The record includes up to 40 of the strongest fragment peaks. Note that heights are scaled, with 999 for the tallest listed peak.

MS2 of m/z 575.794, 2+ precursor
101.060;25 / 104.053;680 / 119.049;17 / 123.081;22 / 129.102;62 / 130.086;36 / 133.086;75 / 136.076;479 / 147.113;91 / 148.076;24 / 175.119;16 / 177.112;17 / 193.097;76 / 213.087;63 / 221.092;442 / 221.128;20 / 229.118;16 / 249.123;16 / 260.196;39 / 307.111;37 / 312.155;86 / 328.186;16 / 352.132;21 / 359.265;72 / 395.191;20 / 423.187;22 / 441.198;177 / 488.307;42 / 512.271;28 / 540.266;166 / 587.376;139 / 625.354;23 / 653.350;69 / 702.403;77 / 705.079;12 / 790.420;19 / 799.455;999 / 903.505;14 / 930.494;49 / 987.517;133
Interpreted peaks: y1 +K at 147.113, y2 +L at 260.196, y3 +V at 359.265, y4 +E at 488.307, y5 +V at 587.376, y6 +D at 702.403, y7 +P at 799.455, y8 +M at 930.494, y9 +G at 987.517, b2 +YG at 221.092, b3 +M at 352.132, y1-H2O at 129.102, y1-NH3 at 130.086, a2 at 193.097, internal PD at 213.087, internal VE at 229.118, internal PDV at 312.155, internal VEV at 328.186, internal PDVE at 441.198, internal PDVEV at 540.266, internal PDVEVL at 653.350, imm(M) at 104.053, imm(Y) at 136.076
Ranked matches:
1. YGMPDVEVLK [0.99]
Chemical formula: C52H83N11O16S | Calculated mass: 1149.5740 Da | Intensity explained: 91% | Bond coverage: 9 of 9 | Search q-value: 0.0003 | Organism: Synechocystis sp.

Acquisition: The sample was taken from Synechocystis sp. PCC 6803. Sample conditions: strain: PCC 6803 wild type; material: cells; genotype: wild type carrying rhamnose-inducible FLAG-tagged protein plasmid; medium: CD medium, high-density cultivation; time: 24 h after rhamnose induction; extract: anti-FLAG co-immunoprecipitation eluate. Protease for the digest: trypsin. The measurements were made on Q Exactive HF. Fragments with a clear isotope pattern were recalculated as singly charged ions.